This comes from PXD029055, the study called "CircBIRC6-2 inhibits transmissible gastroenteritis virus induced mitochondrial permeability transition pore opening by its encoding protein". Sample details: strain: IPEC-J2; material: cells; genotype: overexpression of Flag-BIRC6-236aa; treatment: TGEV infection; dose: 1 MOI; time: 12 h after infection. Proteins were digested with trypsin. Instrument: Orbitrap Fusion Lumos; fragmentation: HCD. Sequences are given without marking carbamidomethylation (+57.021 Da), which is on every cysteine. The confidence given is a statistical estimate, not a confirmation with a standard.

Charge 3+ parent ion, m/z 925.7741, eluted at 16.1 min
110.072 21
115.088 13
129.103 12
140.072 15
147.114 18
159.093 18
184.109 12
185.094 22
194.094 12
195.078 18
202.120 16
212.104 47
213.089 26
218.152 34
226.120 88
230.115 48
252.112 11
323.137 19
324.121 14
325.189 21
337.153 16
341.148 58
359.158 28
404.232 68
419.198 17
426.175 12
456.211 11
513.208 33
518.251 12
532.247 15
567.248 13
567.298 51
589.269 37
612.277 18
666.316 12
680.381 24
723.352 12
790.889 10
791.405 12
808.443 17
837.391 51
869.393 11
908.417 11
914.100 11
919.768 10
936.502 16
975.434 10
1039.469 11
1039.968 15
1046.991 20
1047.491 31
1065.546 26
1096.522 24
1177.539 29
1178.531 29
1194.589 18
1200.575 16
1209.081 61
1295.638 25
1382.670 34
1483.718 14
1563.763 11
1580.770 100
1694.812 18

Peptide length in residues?
The peptide has 24 residues.

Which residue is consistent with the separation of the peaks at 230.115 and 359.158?
Subtraction gives 129.043, which matches the residue mass of glutamate (E) (129.043).

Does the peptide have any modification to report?
The answer is no.

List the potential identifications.
QTEPQVSSSHNPTSTEEQQLYWAK, 99%

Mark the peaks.
110.072 -> Imm-H, 129.103 -> y1-H2O, 147.114 -> y1, 159.093 -> Imm-W, 202.120 -> a2, 212.104 -> b2-H2O, 213.089 -> b2-NH3, 218.152 -> y2, 226.120 -> int. PQ, 230.115 -> b2, 252.112 -> int. HN, 325.189 -> int. PQV, 341.148 -> b3-H2O, 359.158 -> b3, 404.232 -> y3, 426.175 -> int. SSHN, 456.211 -> b4, 532.247 -> b10-H2O^2+, 567.248 -> b5-NH3, 567.298 -> y4, 589.269 -> b11-H2O^2+, 666.316 -> b6-NH3, 680.381 -> y5, 790.889 -> y13^2+, 808.443 -> y6, 919.768 -> prec-H2O^3+, 936.502 -> y7, 975.434 -> b18-H2O^2+, 1039.469 -> b19-H2O^2+, 1039.968 -> b19-H2O^2+ isotope, 1046.991 -> y18^2+, 1047.491 -> y18^2+ isotope, 1065.546 -> y8, 1096.522 -> y19^2+, 1177.539 -> b11-H2O, 1194.589 -> y9, 1200.575 -> y21-NH3^2+, 1209.081 -> y21^2+, 1295.638 -> y10, 1382.670 -> y11, 1483.718 -> y12, 1580.770 -> y13, 1694.812 -> y14